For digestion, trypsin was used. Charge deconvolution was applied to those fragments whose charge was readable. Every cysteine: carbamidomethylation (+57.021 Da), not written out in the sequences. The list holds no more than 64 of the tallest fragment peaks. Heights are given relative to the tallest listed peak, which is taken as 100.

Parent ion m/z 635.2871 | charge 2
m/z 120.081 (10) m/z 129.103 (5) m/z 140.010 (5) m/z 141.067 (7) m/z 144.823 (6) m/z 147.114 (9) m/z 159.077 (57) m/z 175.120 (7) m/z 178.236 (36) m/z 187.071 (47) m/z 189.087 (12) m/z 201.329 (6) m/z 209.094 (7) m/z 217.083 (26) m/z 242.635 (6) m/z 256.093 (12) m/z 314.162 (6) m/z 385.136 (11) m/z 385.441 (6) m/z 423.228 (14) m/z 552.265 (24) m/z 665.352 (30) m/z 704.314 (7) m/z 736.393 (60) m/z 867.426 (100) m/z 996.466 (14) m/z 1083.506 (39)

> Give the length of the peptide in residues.
The peptide has 11 residues.

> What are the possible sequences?
* DASEMALEFEK (high, 99%)

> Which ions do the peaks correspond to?
120.081 (immonium F), 129.103 (y1-H2O+), 147.114 (y1+), 159.077 (a2+), 187.071 (b2+), 189.087 (int SE-CO), 217.083 (int SE), 256.093 (b3-H2O+), 385.136 (b4-H2O+), 423.228 (y3+), 552.265 (y4+), 665.352 (y5+), 736.393 (y6+), 867.426 (y7+), 996.466 (y8+), 1083.506 (y9+)

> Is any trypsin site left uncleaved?
Zero.

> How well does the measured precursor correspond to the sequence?
With a calculated m/z of 635.2870, the error comes to +0.1 ppm.

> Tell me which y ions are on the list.
y1, y3, y4, y5, y6, y7, y8 and y9.